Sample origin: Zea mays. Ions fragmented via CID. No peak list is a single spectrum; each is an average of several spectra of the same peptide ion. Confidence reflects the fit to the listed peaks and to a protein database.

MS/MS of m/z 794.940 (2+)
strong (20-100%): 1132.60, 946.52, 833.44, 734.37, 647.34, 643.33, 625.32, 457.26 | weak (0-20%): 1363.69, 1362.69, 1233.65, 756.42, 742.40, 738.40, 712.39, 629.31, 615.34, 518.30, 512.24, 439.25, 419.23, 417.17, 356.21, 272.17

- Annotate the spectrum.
  272.17: y2, 419.23: y3, 518.30: y4, 647.34: y5, 734.37: y6, 833.44: y7, 946.52: y8, 1132.60: y9, 1233.65: y10, 1362.69: y11, 356.21: b3, 457.26: b4, 643.33: b5, 756.42: b6, 439.25: b4-H2O, 625.32: b5-H2O, 615.34: a5, 417.17: int ETW, 1363.69: y11 M+1

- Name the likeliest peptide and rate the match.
  LLETWLVSEVFPR (very high, 99%)

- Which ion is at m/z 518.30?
  mz=518.30; ion=y4; description=the last 4 residues (VFPR), charge 1+

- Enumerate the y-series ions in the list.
  y2, y3, y4, y5, y6, y7, y8, y9, y10 and y11.

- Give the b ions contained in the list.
  b3, b4, b5 and b6.